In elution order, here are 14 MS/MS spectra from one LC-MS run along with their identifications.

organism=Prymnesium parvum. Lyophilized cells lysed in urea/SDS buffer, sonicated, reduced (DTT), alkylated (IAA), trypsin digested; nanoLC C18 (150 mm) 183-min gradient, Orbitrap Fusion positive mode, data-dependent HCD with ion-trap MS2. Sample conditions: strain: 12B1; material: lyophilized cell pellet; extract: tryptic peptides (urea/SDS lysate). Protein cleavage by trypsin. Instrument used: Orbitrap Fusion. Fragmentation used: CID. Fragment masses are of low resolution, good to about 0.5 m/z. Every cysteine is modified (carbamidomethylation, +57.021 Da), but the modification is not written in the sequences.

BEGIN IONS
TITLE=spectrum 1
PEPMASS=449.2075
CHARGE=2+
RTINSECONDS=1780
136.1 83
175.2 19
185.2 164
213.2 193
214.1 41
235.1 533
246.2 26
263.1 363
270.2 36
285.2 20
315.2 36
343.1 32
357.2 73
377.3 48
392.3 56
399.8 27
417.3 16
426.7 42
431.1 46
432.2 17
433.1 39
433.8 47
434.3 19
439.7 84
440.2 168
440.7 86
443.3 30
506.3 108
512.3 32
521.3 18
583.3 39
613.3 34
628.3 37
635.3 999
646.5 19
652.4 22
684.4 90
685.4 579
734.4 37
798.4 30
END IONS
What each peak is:
* 175.2 = y1
* 235.1 = a2
* 246.2 = y2
* 263.1 = b2
* 377.3 = y3
* 392.3 = b3
* 440.2 = p-H2O^2
* 506.3 = y4
* 521.3 = b4
* 635.3 = y5
* 652.4 = b5
* 734.4 = y6
ID: YVEEMAR, probability 99%
Elemental formula: C38H60N10O13S
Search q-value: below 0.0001
Source protein: Methyltransferase domain-containing protein (AB1Y20_019282, A0AB34JU75)
Order not shown by the fragments: none

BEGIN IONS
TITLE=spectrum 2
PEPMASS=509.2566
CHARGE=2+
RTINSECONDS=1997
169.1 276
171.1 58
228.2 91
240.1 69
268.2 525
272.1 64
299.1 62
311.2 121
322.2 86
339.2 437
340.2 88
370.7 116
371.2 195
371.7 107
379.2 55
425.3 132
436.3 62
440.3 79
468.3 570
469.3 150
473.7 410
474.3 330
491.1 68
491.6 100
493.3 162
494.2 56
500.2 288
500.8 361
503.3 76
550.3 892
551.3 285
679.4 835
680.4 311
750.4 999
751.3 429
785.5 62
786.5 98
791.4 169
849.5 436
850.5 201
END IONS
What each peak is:
* 169.1 = b2
* 240.1 = a3
* 268.2 = b3
* 311.2 = a4
* 322.2 = y2
* 339.2 = b4
* 425.3 = y8^2
* 436.3 = y3
* 440.3 = a5
* 468.3 = b5
* 469.3 = b5 isotope
* 473.7 = y9^2
* 493.3 = y4
* 494.2 = y4 isotope
* 500.2 = p-H2O^2
* 550.3 = y5
* 551.3 = y5 isotope
* 679.4 = y6
* 680.4 = y6 isotope
* 750.4 = y7
* 751.3 = y7 isotope
* 849.5 = y8
* 850.5 = y8 isotope
ID: APVAEGGNFR, probability 99%
Elemental formula: C44H68N14O14
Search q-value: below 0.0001
Source protein: Histone deacetylase interacting domain-containing protein (AB1Y20_019359, A0AB34JSG0)
Order not shown by the fragments: F9-R10

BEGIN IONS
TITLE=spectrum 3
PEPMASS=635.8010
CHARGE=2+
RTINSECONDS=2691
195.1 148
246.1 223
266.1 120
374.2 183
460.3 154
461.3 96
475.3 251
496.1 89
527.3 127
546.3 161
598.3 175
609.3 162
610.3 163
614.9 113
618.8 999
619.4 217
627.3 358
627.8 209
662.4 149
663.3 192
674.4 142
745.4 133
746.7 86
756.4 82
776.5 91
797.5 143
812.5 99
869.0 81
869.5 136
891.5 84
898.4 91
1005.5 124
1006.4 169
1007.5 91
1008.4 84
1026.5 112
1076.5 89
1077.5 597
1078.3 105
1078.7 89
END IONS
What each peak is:
* 195.1 = b2
* 246.1 = y2
* 266.1 = b3
* 460.3 = y4
* 496.1 = b5
* 609.3 = b6
* 662.4 = y6
* 1005.5 = y9
* 1076.5 = y10
ID: GHADDISDLTAR, probability 99%
Elemental formula: C51H83N17O21
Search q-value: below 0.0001
Source protein: Anoctamin transmembrane domain-containing protein (AB1Y20_013285, A0AB34INU6)
Order not shown by the fragments: G1-H2, S7-D8, L9-T10, A11-R12

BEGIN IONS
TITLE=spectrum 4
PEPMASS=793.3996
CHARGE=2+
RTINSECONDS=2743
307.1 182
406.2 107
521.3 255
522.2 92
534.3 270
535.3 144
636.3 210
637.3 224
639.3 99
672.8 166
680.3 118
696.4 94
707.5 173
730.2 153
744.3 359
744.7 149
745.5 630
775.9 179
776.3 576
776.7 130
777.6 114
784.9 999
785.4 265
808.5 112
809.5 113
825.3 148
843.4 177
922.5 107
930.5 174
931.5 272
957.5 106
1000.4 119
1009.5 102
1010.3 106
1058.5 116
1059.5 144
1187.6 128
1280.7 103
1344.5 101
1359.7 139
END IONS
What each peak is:
* 307.1 = y2
* 406.2 = y3
* 534.3 = y5
* 639.3 = b6-NH3
* 696.4 = b7-NH3
* 744.3 = y7
* 825.3 = b8-NH3
* 922.5 = b9-NH3
* 930.5 = y9
* 1058.5 = y10
ID: QVTAQQGEPIGAVCK, probability 99%
Elemental formula: C66H112N20O23S
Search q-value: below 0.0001
Source protein: 2Fe-2S ferredoxin-type domain-containing protein (AB1Y20_003719, A0AB34J7E1)
Order not shown by the fragments: Q1-Q5, G7-E8, P9-I10, G11-A12, C14-K15

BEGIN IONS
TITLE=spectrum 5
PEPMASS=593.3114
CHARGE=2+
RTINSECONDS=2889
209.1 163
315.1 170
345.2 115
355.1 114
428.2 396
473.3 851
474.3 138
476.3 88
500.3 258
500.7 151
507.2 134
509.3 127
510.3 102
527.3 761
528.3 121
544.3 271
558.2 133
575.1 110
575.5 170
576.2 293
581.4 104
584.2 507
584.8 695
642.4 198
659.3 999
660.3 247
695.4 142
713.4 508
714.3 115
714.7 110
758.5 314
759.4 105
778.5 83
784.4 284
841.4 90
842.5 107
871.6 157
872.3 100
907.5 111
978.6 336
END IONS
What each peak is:
* 315.1 = b3
* 428.2 = b4
* 473.3 = y5
* 474.3 = y5 isotope
* 500.3 = y10^2
* 509.3 = b5-H2O
* 527.3 = b5
* 528.3 = b5 isotope
* 544.3 = y6
* 584.2 = p-H2O^2
* 642.4 = b6
* 659.3 = y7
* 660.3 = y7 isotope
* 695.4 = b7-H2O
* 713.4 = b7
* 714.3 = b7 isotope
* 758.5 = y8
* 759.4 = y8 isotope
* 871.6 = y9
ID: SVQLVDAPGSGR, probability 99%
Elemental formula: C49H84N16O18
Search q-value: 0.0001
Source protein: Signal recognition particle receptor subunit beta (AB1Y20_021037, A0AB34JKW9)
Order not shown by the fragments: S1-V2, P8-R12

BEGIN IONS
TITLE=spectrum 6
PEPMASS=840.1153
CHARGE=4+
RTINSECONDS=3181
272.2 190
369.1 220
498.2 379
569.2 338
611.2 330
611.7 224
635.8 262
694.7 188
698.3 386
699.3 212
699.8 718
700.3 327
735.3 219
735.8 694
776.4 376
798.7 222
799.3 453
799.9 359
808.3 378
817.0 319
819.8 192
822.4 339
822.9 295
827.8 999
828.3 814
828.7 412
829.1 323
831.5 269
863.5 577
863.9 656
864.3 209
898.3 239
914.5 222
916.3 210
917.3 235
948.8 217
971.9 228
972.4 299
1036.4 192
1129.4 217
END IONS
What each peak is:
* 272.2 = y2
* 369.1 = b4-H2O
* 498.2 = b5-H2O
* 569.2 = b6-H2O
* 698.3 = b7-H2O
* 699.3 = b7-H2O isotope
* 735.3 = y14^2
* 817.0 = b16^2
* 827.8 = y16^2
* 863.9 = y17^2
* 898.3 = b9-H2O
* 916.3 = b9
* 971.9 = b20-NH3^2 or b20-H2O^2
ID: EADAEAEAEGKADDETAGQAENATGNGEPKEPR, probability 90%
Elemental formula: C133H209N41O61
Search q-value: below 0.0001
Source protein: CSD domain-containing protein (AB1Y20_000256, A0AB34K7L4)
Order not shown by the fragments: E1-E9, G10-T16, G18-Q19, A20-E31, P32-R33

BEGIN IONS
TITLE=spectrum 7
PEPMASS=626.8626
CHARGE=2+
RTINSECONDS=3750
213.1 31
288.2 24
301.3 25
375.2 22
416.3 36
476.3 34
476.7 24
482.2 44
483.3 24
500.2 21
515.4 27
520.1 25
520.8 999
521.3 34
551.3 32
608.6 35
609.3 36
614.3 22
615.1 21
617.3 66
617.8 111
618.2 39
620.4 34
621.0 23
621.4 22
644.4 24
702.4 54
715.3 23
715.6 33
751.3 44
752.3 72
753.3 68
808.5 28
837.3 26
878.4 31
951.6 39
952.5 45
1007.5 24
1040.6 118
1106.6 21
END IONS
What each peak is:
* 213.1 = b2
* 520.8 = y9^2
* 551.3 = b5
* 617.8 = p-H2O^2
* 702.4 = y6
* 808.5 = b7
* 1007.5 = b9
* 1040.6 = y9
* 1106.6 = b10
ID: VLPQLQEAQVK, probability 99%
Elemental formula: C56H97N15O17
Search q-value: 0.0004
Source protein: Rab-GAP TBC domain-containing protein (AB1Y20_022268, A0AB34JGK5)
Order not shown by the fragments: V1-L2, P3-L5, Q6-E7, A8-Q9

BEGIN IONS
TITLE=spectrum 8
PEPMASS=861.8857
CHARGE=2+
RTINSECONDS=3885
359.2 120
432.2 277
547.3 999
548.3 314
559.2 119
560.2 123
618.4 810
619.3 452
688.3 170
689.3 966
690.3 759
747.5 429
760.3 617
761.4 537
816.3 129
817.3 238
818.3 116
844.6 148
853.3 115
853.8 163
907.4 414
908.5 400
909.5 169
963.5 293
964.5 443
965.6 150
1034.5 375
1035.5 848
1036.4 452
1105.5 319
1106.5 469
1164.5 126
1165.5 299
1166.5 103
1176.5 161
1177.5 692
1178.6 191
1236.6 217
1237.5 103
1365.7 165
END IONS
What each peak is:
* 359.2 = b3
* 432.2 = y3
* 547.3 = y4
* 548.3 = y4 isotope
* 559.2 = b5
* 618.4 = y5
* 688.3 = b6
* 689.3 = y6
* 760.3 = y7
* 816.3 = b7
* 907.4 = y8
* 963.5 = b8
* 1034.5 = b9
* 1035.5 = y9
* 1036.4 = y9 isotope
* 1105.5 = b10
* 1164.5 = y10
* 1176.5 = b11
ID: MVQEAEQFAAADQER, probability 99%
Elemental formula: C71H111N21O27S
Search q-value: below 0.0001
Source protein: Uncharacterized protein (AB1Y20_008912, A0AB34K312)
Order not shown by the fragments: M1-Q3, E4-A5, Q13-R15

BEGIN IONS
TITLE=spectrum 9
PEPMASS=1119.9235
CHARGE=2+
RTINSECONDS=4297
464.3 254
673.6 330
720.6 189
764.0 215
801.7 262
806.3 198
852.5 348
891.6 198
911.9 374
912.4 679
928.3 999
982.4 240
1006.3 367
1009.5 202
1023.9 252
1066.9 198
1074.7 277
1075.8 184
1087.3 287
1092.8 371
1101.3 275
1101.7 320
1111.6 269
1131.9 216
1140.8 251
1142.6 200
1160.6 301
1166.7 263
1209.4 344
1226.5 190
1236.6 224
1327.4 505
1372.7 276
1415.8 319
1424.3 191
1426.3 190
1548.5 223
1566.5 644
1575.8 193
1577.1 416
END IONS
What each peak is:
* 673.6 = y6
* 806.3 = b7-H2O
* 912.4 = y9
* 1140.8 = y11
* 1327.4 = b11
* 1415.8 = y13
* 1424.3 = b12
* 1548.5 = b14-H2O
* 1566.5 = b14
ID: CGCADEMCDDLPAAPGETNR, probability 90%
Elemental formula: C85H135N27O36S4
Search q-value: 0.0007
Source protein: dolichyl-diphosphooligosaccharide--protein glycotransferase (AB1Y20_002495, A0AB34JBU5)
Order not shown by the fragments: C1-M7, C8-D9, D10-L11, P15-R20

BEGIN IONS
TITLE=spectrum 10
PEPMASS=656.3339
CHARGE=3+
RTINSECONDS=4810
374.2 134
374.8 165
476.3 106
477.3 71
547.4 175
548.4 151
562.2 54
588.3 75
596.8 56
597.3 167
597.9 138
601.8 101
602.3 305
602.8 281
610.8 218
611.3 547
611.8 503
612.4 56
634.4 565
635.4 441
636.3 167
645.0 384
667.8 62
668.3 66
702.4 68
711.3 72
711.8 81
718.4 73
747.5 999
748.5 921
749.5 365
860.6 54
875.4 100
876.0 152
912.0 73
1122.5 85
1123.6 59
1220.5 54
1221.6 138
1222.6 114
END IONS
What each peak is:
* 374.2 = y7^2
* 476.3 = y4
* 547.4 = y5
* 601.8 = b12-H2O^2
* 610.8 = b12^2
* 634.4 = y6
* 667.8 = b13^2
* 711.3 = b14^2
* 747.5 = y7
* 875.4 = b8-NH3 or y17^2
* 1220.5 = b12
ID: AFTTIDKDGDGVISASELK, probability 90%
Elemental formula: C85H139N21O32
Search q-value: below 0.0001
Source protein: EF-hand domain-containing protein (AB1Y20_013672, A0AB34IHZ3)
Order not shown by the fragments: A1-V12, S16-K19

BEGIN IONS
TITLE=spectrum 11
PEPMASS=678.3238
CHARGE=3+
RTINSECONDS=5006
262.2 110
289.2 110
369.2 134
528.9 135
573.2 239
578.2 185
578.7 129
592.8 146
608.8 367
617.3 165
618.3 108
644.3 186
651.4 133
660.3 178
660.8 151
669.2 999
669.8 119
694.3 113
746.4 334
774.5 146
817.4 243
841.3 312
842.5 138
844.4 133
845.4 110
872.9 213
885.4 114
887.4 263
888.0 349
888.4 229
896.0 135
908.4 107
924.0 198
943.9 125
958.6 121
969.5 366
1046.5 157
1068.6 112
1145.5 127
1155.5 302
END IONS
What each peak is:
* 289.2 = y3
* 573.2 = b11^2
* 608.8 = b12^2
* 617.3 = y6
* 644.3 = b13^2
* 694.3 = y14^2
* 746.4 = y7
* 817.4 = y8
* 872.9 = b17^2
* 888.4 = y9
* 908.4 = b18^2
* 924.0 = y18^2
* 943.9 = b19^2
* 1046.5 = b10
* 1145.5 = b11
ID: SVSDEEQTVAVAAEQEAAAK, probability 90%
Elemental formula: C83H137N23O36
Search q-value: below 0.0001
Source protein: Uncharacterized protein (AB1Y20_004799, A0AB34IZ53)
Order not shown by the fragments: S1-V2, S3-E6, Q7-A10, Q15-A17

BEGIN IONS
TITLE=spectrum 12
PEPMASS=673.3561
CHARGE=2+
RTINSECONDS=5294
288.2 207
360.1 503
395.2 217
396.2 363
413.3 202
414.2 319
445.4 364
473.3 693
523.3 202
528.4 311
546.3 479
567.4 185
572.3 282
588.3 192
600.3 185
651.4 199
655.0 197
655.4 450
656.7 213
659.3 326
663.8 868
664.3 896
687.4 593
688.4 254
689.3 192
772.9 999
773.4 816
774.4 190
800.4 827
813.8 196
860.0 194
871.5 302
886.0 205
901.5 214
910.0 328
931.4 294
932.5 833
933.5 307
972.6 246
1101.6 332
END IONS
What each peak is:
* 288.2 = y2
* 473.3 = y4
* 546.3 = b5
* 572.3 = y5
* 659.3 = b6
* 664.3 = p-H2O^2
* 687.4 = y6
* 688.4 = y6 isotope
* 800.4 = y7
* 871.5 = y8
* 972.6 = y9
* 1101.6 = y10
ID: MLETALDVNALR, probability 99%
Elemental formula: C57H100N16O19S
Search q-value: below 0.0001
Source protein: Uncharacterized protein (AB1Y20_006829, A0AB34IZZ9)
Order not shown by the fragments: M1-L2, N9-A10, L11-R12

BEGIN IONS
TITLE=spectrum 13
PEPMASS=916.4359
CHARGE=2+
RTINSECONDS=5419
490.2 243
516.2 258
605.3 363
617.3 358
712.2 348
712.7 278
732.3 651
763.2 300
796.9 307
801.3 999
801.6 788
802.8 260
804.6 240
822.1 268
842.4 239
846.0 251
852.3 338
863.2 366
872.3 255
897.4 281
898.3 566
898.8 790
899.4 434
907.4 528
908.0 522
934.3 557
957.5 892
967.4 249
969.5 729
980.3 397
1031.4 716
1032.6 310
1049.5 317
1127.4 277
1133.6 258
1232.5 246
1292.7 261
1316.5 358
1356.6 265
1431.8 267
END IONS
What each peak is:
* 516.2 = y4
* 617.3 = y5
* 732.3 = y6
* 863.2 = y7
* 898.3 = b9
* 907.4 = p-H2O^2
* 934.3 = y8
* 969.5 = b10
* 1316.5 = b13
* 1431.8 = b14
ID: VAEAETALLAMDTDPER, probability 90%
Elemental formula: C76H126N20O30S
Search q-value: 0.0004
Source protein: Major facilitator superfamily (MFS) profile domain-containing protein (AB1Y20_019942, A0AB34JXC0)
Order not shown by the fragments: V1-L9, P15-R17

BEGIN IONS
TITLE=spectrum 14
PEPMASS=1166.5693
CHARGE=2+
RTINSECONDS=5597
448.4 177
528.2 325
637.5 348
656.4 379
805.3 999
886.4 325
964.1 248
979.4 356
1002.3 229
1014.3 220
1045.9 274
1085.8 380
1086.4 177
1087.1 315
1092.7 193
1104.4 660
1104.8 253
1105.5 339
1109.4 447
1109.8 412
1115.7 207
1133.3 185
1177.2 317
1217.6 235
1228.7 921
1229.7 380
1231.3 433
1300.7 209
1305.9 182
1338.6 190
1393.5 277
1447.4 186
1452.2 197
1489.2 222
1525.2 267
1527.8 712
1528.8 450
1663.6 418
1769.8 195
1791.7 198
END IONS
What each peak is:
* 637.5 = y5
* 656.4 = b6
* 805.3 = y7
* 1002.3 = b9
* 1086.4 = y10-H2O
* 1104.4 = y10
* 1115.7 = b10
* 1217.6 = y11
* 1228.7 = b11
* 1229.7 = b11 isotope
* 1527.8 = b14
* 1528.8 = b14 isotope
* 1791.7 = y16
ID: KVEIADCGEILPSDPAFLDKD, probability 90%
Elemental formula: C102H162N24O36S
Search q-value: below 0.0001
Source protein: Peptidyl-prolyl cis-trans isomerase (AB1Y20_021409, A0AB34JLF8)
Order not shown by the fragments: K1-A5, C7-E9, P12-D14, P15-A16, F17-D21